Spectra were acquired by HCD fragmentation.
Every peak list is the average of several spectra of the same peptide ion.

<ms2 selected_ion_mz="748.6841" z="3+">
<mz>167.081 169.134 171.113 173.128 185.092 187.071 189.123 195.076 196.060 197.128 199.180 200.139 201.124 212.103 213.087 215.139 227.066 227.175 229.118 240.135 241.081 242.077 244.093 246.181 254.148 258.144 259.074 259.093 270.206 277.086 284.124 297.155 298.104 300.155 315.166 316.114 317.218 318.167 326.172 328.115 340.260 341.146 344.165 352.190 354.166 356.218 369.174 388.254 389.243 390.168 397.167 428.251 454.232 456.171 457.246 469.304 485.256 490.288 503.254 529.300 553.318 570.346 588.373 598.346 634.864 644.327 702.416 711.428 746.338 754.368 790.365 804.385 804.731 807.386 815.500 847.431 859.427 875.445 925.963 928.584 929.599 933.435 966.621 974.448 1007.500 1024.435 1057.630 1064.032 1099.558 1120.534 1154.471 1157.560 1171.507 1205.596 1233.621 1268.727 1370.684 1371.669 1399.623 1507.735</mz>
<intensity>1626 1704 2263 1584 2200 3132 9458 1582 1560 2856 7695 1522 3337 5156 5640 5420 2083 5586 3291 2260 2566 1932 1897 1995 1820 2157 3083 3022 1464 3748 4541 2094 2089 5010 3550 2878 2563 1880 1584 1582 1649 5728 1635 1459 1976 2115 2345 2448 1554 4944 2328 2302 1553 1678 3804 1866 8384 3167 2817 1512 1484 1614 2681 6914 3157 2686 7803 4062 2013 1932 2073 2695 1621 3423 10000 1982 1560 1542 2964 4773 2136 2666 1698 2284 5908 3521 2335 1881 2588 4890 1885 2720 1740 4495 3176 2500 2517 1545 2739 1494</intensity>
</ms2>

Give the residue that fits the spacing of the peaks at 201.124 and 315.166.
Here the gap is 114.042, a match for asparagine (N) with its residue mass of 114.043.

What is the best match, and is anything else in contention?
VTNLTDYGC(cam)FVEIEEGVEGL
Assignment confidence: confident, 99%

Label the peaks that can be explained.
189.123 -> y2 | 318.167 -> y3 | 201.124 -> b2 | 315.166 -> b3 | 428.251 -> b4 | 529.300 -> b5 | 644.327 -> b6 | 807.386 -> b7 | 1024.435 -> b9 | 1171.507 -> b10 | 1399.623 -> b12 | 171.113 -> y2-18 | 300.155 -> y3-18 | 297.155 -> b3-18 | 790.365 -> b7-17 | 1154.471 -> b10-17 | 173.128 -> a2

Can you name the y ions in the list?
y2 and y3.

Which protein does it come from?
Small ribosomal subunit protein bS1 (rpsA, P0AG67), residues 284 to 303.

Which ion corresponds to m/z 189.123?
The peak at m/z 189.123 comes from y2, that is, the last 2 residues (GL), charge 1+.

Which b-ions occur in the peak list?
b2, b3, b4, b5, b6, b7, b9, b10 and b12.